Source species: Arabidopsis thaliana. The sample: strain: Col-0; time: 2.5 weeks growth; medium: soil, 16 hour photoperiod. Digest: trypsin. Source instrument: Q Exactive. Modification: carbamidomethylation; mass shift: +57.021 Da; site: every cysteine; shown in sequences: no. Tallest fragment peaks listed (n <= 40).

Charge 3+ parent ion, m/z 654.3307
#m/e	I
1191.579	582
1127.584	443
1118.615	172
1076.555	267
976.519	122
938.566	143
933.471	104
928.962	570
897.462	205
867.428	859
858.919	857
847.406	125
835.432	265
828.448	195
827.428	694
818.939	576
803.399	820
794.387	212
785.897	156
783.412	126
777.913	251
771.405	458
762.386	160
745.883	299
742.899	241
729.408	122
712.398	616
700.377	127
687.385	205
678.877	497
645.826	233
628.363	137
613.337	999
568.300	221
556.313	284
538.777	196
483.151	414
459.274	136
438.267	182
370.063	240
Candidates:
1. NLQDSLVDTKM[Oxidation]FDKYK (99%)
Molecular formula: C86H137N21O29S | Calculated monoisotopic mass: 1959.9612 Da | Cleavages seen: 9 of 15 | Order not shown by the fragments: N1-L2, S5-L6, T9-K10, F12-D13, K14-K16
Annotation: 867.428 y14 2+, 858.919 y14-NH3 2+, 803.399 y13 2+, 1191.579 y9, 771.405 y13-CH4SO 2+, 1127.584 y9-CH4SO, 745.883 y12 2+, 1076.555 y8, 835.432 y14-CH4SO 2+, 645.826 y10 2+, 794.387 y13-H2O 2+, 538.777 y8 2+, 438.267 y3, 700.377 y5, 783.412 y6-CH4SO, 847.406 y6